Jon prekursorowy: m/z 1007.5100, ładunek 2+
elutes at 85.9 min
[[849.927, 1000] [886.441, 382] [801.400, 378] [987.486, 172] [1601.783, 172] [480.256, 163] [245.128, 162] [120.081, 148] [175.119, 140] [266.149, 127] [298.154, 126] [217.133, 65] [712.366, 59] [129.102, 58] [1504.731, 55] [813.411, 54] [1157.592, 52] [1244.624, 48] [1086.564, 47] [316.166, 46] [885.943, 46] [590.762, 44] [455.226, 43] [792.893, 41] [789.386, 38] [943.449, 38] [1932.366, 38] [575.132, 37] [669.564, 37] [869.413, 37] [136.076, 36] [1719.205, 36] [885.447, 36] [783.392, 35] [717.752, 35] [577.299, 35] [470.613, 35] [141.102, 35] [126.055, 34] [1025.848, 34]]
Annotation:
| m/z | ion |
|---|---|
| 175.119 | y1 +R |
| 480.256 | y4 +AFS |
| 789.386 | y7 +PPD |
| 886.441 | y8 +P |
| 987.486 | y9 +T |
| 1086.564 | y10 +V |
| 1157.592 | y11 +A |
| 1244.624 | y12 +S |
| 1504.731 | y14 +PY |
| 1601.783 | y15 +P |
| 801.400 | y15(2+) |
| 849.927 | y16(2+) +P |
| 885.447 | y17(2+) +A |
| 245.128 | b2 +FP |
| 316.166 | b3 +A |
| 869.413 | y8-17 |
| 792.893 | y15-17(2+) |
| 298.154 | b3-18 |
| 217.133 | a2 |
| 266.149 | int(PAP) |
| 455.226 | int(PPPY) |
| 120.081 | F immonium |
| 136.076 | Y immonium |
| 885.943 | y17(2+) 13C |
Sequences that fit: {"FPAPPPYSAVTPPPDAFSR": "99%"}
Mods: none
Precursor mass error: +2.9 ppm
From protein: Synaptopodin-2 (SYNPO2, Q9UMS6)
Residues: 616-634
Organism: Homo sapiens

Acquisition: The sample was taken from Homo sapiens. Conditions of this sample: method: Q Exactive. Fragmentation | HCD.